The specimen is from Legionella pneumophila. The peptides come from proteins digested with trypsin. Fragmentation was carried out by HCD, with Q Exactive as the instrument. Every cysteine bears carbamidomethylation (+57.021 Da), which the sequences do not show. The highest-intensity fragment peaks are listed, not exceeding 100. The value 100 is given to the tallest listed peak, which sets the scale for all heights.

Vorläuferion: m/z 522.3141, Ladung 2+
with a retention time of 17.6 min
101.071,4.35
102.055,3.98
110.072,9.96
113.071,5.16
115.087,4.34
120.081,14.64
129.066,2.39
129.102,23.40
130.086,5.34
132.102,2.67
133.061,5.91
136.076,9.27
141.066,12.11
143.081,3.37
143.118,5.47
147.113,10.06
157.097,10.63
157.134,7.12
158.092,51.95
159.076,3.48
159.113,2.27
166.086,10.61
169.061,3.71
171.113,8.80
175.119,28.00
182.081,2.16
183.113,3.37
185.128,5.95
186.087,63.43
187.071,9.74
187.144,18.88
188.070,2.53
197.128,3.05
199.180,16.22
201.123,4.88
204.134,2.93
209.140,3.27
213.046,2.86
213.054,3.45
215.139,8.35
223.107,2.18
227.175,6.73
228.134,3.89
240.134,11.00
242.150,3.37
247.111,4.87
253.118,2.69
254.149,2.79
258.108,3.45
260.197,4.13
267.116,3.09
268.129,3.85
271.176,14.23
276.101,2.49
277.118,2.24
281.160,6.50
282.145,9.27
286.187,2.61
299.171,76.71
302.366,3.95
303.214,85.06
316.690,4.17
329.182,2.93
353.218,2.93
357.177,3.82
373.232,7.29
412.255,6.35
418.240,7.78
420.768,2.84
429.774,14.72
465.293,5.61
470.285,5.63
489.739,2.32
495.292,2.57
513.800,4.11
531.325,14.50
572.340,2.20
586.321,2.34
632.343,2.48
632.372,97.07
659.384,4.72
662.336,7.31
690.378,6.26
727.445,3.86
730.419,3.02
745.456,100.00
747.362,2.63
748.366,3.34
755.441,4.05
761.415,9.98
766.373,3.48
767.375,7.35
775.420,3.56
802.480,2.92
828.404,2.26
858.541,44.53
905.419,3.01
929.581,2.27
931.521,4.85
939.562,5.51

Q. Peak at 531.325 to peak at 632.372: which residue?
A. It works out to 101.047, which fits threonine (T) (residue mass 101.048).

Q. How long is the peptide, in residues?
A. 9 residues in total.

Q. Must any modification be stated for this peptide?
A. No, nothing to report.

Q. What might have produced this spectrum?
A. NALITIDKR (confident, 99%)

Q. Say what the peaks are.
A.
ion	m/z
y1	175.12
y2	303.21
y3	418.24
y4	531.33
y5	632.37
y5(2+)	316.69
y6	745.46
y6(2+)	373.23
y7	858.54
y7(2+)	429.77
y8	929.58
y8(2+)	465.29
b2	186.09
b3	299.17
b4	412.26
y2-NH3	286.19
y6-H2O	727.45
y7-H2O(2+)	420.77
b2-NH3	169.06
b3-H2O	281.16
b3-NH3	282.15
b5-H2O	495.29
a2	158.09
a3	271.18
precursor-NH3(2+)	513.80
internal AL-CO	157.13
internal AL	185.13
internal IT-CO	187.14
internal IT-H2O	197.13
internal LI-CO	199.18
internal IT	215.14
internal LI	227.18